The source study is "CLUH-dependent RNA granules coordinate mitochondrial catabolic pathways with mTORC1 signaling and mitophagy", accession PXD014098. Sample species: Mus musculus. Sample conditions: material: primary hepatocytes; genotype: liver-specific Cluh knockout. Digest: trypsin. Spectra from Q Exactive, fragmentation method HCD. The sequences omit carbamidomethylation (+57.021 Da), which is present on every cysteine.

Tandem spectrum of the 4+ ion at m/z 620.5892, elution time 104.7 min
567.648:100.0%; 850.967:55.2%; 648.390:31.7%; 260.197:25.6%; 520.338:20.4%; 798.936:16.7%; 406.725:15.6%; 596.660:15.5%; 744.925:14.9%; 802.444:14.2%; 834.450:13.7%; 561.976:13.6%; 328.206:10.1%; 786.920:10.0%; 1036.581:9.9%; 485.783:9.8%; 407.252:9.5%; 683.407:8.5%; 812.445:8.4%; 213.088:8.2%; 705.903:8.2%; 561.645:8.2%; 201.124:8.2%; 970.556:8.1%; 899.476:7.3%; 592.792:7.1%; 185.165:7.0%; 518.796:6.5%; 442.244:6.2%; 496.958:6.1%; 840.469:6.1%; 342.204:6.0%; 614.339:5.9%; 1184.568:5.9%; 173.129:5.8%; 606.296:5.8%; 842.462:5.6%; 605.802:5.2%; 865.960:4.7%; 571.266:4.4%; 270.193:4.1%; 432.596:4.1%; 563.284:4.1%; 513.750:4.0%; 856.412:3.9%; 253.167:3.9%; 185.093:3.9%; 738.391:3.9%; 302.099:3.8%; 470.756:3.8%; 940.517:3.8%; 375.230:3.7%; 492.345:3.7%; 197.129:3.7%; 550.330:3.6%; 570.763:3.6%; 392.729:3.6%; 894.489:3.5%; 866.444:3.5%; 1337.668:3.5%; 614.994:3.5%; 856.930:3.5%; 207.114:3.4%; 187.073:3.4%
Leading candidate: LRHLYEAGEDPVLSRPATVDLK
How sure: very high
PTMs: none | Molecular formula: C110H179N31O34 | Calculated monoisotopic mass: 2478.3231 Da | Explained intensity: 35% | From protein: Epididymis-specific alpha-mannosidase (Man2b2, O54782) | Residues: 927-948
Peak annotations:
b2-NH3 253.167
y2 260.197
b2 270.193
GED internal 302.099
b5^2+ 342.204
y3 375.230
b6^2+ 406.725
b3 407.252
y12^3+ 432.596
b7^2+ 442.244
b8^2+ 470.756
a4 492.345
b4 520.338
y10^2+ 550.330
b10^2+ 592.792
y12^2+ 648.390
b5 683.407
y13^2+ 705.903
b13-H2O^2+ 738.391
y15^2+ 798.936
b6 812.445
y16^2+ 834.450
b10 1184.568